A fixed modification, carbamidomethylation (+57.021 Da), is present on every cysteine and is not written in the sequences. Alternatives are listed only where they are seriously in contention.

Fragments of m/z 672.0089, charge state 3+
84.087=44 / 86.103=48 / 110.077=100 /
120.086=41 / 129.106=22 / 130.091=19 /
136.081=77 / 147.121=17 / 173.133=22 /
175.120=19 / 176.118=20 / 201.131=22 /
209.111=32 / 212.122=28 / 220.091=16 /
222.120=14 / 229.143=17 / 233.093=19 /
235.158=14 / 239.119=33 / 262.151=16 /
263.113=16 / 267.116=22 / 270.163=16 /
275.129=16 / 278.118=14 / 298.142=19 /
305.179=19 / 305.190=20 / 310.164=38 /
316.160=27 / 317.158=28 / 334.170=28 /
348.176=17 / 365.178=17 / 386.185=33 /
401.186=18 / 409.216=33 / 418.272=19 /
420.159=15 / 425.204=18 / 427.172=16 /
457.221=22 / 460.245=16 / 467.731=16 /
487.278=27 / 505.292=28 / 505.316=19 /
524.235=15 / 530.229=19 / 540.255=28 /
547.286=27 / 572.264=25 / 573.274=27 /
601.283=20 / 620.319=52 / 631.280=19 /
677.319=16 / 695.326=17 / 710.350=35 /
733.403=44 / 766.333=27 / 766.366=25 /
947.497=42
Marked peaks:
305.179	y3 +GTK
418.272	y4 +L
505.292	y5 +S
620.319	y6 +D
733.403	y7 +I
947.497	y9 +DV
386.185	b3 +FTH
457.221	b4 +A
695.326	b6 +TH
348.176	b6^2
766.366	b7 +A
130.091	y1-NH3
201.131	y4-NH3^2
487.278	y5-H2O
540.255	b5-H2O
677.319	b6-H2O
425.204	b8-H2O^2
Top candidate: FTHATHATSIDVIDSLGTK (secure)
Chemical formula: C88H140N24O30; Precursor error: -5.9 ppm; Protein match: Flagellar hook protein FlgE (flgE, P50610); Position in protein: 477-495; Taxon: Helicobacter pylori; Neutral mass: 2013.005 Da

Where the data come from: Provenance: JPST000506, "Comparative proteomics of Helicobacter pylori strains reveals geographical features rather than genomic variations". Digestion protease: trypsin.